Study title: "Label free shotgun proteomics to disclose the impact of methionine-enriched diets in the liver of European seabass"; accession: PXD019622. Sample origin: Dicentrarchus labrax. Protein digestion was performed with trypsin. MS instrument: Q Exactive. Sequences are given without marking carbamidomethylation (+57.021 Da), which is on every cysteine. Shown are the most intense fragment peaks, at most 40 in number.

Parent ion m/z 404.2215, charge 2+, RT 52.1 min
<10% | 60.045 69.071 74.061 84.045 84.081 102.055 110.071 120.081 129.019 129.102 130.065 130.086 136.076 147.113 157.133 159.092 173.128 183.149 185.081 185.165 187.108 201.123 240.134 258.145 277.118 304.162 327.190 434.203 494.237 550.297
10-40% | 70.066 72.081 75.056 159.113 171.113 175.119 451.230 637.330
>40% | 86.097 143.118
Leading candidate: GISVFER
Est. probability: 99%
PTMs: none | Monoisotopic mass: 806.4287 Da | Precursor mass error: -0.3 ppm | Backbone bonds with an ion: 5 of 6 | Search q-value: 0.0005 | Protein: N-acyl-aliphatic-L-amino acid amidohydrolase (LOC127372257, A0A8C4HKW9) | Location: 448-454 | Organism: Dicentrarchus labrax | Measured neutral mass: 806.428 Da | Residues whose order the peaks leave open: G1-I2
Peak identities: 143.118 a2, 86.097 immonium L/I, 637.330 y5, 72.081 immonium V, 451.230 y3, 175.119 y1, 171.113 b2, 159.113 int(SV-CO), 120.081 immonium F, 240.134 b3-H2O, 550.297 y4, 60.045 immonium S, 201.123 int(IS), 187.108 int(SV), 434.203 y3-NH3, 173.128 int(IS-CO), 304.162 y2, 84.045 immonium E-H2O, 277.118 int(FE), 258.145 b3, 102.055 immonium E